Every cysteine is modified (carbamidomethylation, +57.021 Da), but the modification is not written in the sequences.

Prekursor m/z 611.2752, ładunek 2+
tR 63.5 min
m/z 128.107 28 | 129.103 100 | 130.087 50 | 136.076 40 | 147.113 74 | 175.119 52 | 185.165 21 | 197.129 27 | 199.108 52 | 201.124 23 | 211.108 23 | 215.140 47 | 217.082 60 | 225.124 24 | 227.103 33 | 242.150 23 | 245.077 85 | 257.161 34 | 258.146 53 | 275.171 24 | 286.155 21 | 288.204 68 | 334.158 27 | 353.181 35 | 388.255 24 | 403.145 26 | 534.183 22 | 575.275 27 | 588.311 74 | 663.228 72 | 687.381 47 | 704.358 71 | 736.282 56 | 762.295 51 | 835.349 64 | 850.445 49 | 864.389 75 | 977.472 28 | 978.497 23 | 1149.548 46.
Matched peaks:
| m/z | ion |
|---|---|
| 175.119 | y1 |
| 288.204 | y2 |
| 704.358 | y6 |
| 864.389 | y7 |
| 977.472 | y8 |
| 245.077 | b2 |
| 217.082 | a2 |
Leading candidate: DELCSVDDLR
P(correct): 0.99
Runners-up: none close
Modified residues: only the fixed ones
Chemical formula: C48H80N14O21S
Calculated monoisotopic mass: 1220.5343 Da
Explained intensity: 25%
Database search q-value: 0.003
From protein: Uncharacterized protein (A0A8R1WGU3)
Position in protein: 16-25
Species: Bombyx mori
Peptide ends: one end was not made by the enzyme

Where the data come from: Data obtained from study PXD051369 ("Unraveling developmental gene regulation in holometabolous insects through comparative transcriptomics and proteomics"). This one is from Bombyx mori. Sample details: material: whole animal; time: pupa, day 3 post-pupation; stage: pupa. Protein digestion was performed with trypsin. Instrument: Orbitrap Exploris 480 (fragmentation by HCD).